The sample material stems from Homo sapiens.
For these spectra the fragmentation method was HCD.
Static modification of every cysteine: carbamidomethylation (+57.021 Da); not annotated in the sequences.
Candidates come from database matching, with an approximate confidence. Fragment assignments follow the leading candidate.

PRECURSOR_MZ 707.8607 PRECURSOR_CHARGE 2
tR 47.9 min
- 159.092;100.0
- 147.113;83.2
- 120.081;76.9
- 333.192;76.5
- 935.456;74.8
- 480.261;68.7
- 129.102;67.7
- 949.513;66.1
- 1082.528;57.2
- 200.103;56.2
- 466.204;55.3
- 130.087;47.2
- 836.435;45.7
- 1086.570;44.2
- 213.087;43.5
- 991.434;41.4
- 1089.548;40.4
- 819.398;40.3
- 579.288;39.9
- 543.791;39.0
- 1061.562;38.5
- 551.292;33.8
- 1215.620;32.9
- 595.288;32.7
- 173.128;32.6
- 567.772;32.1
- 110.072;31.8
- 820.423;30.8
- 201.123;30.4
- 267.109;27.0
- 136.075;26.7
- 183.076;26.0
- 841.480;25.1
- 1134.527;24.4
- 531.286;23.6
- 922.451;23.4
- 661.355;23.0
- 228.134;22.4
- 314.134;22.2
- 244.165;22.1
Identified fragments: 147.113 is y(1) | 333.192 is y(2) | 480.261 is y(3) | 595.288 is y(4) | 836.435 is y(6) | 949.513 is y(7) | 1086.570 is y(8) | 543.791 is y(8)^2 | 1215.620 is y(9) | 200.103 is b(2) | 466.204 is b(4) | 579.288 is b(5) | 820.423 is b(7) | 935.456 is b(8) | 1082.528 is b(9) | 129.102 is y(1)-H2O | 130.087 is y(1)-NH3 | 819.398 is y(6)-NH3 | 183.076 is b(2)-NH3 | 551.292 is a(5) | 267.109 is int. EH | 110.072 is imm H | 120.081 is imm F | 159.092 is imm W
Candidates, best first: {"AQEHLQLDFWK": "99%"}
Mods: none
Formula: C66H95N17O18
Monoisotopic mass: 1413.7041 Da
Precursor mass error: +1.9 ppm
Explained intensity: 73%
Bond coverage: 8 of 10
From protein: Carboxypeptidase A2 (CPA2, P48052)
Organism: Homo sapiens
Neutral mass: 1413.707 Da
Order not fixed by the main ion series: A1-Q2, Q6-L7